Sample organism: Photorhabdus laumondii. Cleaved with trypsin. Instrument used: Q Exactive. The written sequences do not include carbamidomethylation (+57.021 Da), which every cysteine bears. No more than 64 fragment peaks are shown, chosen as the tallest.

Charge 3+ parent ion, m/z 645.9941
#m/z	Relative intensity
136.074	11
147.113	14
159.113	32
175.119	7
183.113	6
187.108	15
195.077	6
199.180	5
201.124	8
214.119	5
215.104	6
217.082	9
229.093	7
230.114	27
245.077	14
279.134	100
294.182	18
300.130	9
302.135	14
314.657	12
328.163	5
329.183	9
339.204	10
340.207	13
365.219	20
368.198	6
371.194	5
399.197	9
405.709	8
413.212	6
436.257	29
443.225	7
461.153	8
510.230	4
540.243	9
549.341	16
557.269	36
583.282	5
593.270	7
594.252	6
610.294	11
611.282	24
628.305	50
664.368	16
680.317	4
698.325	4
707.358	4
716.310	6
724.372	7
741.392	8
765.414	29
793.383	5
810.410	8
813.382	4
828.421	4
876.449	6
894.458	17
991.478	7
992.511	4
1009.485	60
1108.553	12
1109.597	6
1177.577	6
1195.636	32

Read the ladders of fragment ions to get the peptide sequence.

From precursor m/z 645.9941 and charge 3+, the neutral mass comes to 1934.960 Da.

y ladder, starting at 19.018 for water plus a proton, read from the C-terminus:
y1 147.113: +128.095 = K
y2 294.182: +147.069 = F
y3 365.219: +71.037 = A
y4 436.257: +71.038 = A
y5 549.341: +113.084 = L/I
y6 664.368: +115.027 = D
y7 765.414: +101.046 = T
y8 894.458: +129.044 = E
y9 1009.485: +115.027 = D
y10 1108.553: +99.068 = V
Mass difference, last y ion to MH+: 827.41 = an unread stretch

b-ion ladder, read starting at the N-terminus, from a single proton (1.007):
b2 230.114: +229.107 = a gap that may be Q + T (this step gives no order)
b3 329.183: +99.069 = V
b4 443.225: +114.042 = N
b5 557.269: +114.044 = N
b6 628.305: +71.036 = A
b7 741.392: +113.087 = L/I
b8 828.421: +87.029 = S

These steps get as far as (229.107 Da)VNNALSVDETDLAAFK, leaving the gaps open. Each L may be isoleucine.

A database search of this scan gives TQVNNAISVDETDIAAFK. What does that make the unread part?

229.107 = TQ (calculated 229.106)
Calculated mass 1934.959 Da; observed 1934.960 Da.

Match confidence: 99%
Labelled peaks: 1009.485 y9, 628.305 b6, 557.269 b5, 159.113 internal SV-CO, 765.414 y7, 436.257 y4, 230.114 b2, 611.282 b6-NH3, 365.219 y3, 294.182 y2, 894.458 y8, 664.368 y6, 549.341 y5, 187.108 internal SV, 245.077 internal DE, 302.135 internal SVD, 147.113 y1, 1108.553 y10, 610.294 b6-H2O, 399.197 internal VNNA, 300.130 internal NNA, 217.082 internal TD, 329.183 b3, 540.243 b5-NH3, 810.410 b8-H2O, 741.392 b7, 201.124 internal IS, 461.153 internal DETD, 229.093 internal NN, 991.478 y9-H2O, 443.225 b4, 1177.577 y11-H2O, 876.449 y8-H2O, 215.104 internal VD, 183.113 y3++, 413.212 internal NNAI, 371.194 internal DIAA, 328.163 internal VNN, 214.119 internal VN, 828.421 b8